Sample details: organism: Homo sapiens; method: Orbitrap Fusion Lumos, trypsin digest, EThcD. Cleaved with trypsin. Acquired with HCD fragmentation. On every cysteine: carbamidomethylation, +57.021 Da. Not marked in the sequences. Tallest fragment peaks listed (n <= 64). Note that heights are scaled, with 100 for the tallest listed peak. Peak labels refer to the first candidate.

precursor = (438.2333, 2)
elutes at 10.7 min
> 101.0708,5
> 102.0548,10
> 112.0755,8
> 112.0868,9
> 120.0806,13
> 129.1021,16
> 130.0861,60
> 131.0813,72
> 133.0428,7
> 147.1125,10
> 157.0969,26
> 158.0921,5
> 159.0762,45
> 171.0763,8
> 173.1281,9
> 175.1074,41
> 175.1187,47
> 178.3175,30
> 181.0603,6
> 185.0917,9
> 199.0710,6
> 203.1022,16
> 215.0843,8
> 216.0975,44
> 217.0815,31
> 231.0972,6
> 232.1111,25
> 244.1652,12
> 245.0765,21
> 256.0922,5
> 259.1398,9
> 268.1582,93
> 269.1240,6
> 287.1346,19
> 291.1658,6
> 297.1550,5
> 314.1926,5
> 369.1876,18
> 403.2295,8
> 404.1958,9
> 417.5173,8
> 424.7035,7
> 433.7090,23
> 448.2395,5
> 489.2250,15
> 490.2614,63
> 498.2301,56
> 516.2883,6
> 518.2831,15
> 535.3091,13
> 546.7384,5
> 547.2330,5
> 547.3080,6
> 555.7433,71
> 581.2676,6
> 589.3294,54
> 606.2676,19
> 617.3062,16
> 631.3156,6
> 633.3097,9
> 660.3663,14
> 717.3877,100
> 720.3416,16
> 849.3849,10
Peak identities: y1 175.12, y3 403.23, y4 490.26, y5 589.33, y6 660.37, y7 717.39, b2 159.08, b3 216.10, b4 287.13, y1-NH3 158.09, b4-H2O 269.12, a2 131.08, a4 259.14, imm R-NH3 112.09
Candidate peptides: {"SAGAVSLDR": 0.50, "SAGAVSVER": 0.40}
More than one sequence is compatible with the scan.
Measured neutral mass: 874.452 Da